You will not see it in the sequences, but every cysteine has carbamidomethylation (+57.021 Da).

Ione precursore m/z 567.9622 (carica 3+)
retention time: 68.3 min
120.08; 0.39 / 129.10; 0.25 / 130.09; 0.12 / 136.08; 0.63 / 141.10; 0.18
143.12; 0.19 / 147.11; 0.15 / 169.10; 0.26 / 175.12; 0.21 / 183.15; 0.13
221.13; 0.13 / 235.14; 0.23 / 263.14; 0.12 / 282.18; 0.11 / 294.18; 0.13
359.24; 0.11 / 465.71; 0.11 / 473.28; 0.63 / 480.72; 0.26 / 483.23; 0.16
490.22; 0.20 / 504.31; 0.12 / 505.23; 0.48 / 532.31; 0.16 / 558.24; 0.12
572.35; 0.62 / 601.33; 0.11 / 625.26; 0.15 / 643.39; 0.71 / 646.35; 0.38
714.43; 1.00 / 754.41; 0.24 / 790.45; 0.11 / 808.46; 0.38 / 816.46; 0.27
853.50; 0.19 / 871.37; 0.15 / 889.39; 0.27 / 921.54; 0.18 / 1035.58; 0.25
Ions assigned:
| m/z | ion |
|---|---|
| 175.12 | y1 +R |
| 359.24 | y3 +AL |
| 473.28 | y4 +N |
| 572.35 | y5 +V |
| 643.39 | y6 +A |
| 714.43 | y7 +A |
| 889.39 | b10 |
First choice: AN(deam)GGTLTSEGVAAVNALR
Match confidence: more likely than not, 80%
Alternatives: none close

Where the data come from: The material is from Segatella baroniae B14. Sample details: strain: B14; material: cells; medium: M2-B. The proteins underwent trypsin digestion. The instrument was Q Exactive HF, and the fragmentation method was HCD.